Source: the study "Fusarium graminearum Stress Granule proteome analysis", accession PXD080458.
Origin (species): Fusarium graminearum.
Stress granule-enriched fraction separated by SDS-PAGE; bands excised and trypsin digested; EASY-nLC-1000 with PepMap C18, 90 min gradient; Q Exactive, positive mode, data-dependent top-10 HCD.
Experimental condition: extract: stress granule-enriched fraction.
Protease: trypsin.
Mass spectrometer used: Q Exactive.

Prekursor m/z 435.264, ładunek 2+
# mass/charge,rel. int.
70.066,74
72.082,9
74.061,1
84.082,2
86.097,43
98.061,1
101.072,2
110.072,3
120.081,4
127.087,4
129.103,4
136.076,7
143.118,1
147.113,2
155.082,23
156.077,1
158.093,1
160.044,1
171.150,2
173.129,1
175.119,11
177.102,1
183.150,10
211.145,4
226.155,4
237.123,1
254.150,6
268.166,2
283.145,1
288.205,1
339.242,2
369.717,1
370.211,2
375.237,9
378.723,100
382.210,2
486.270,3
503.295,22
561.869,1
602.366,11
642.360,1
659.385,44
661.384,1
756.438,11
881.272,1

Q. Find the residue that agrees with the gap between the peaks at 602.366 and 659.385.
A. The match is glycine (G): gap 57.019, residue mass 57.021.

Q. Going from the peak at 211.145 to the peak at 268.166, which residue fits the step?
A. That is a gap of 57.021, so it matches glycine (G) (residue mass 57.021).

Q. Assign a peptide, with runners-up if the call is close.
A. LPGVQSIR
ID confidence: 99%

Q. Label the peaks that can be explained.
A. y(1) +R = 175.119, y(2) +I = 288.205, y(3) +S = 375.237, y(4) +Q = 503.295, y(5) +V = 602.366, y(6) +G = 659.385, y(7) +P = 756.438, y(7)^2 = 378.723, b(2) +LP = 211.145, b(3) +G = 268.166, y(1)-NH3 = 158.093, y(4)-NH3 = 486.270, y(6)-NH3 = 642.360, y(7)-H2O^2 = 369.717, y(7)-NH3^2 = 370.211, a(2) = 183.150, internal PG-CO = 127.087, internal PG = 155.082, internal PGV = 254.150, internal PGVQ = 382.210, imm. P = 70.066, imm. V = 72.082, imm. L/I = 86.097, imm. Q = 101.072

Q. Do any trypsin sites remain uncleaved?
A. None present.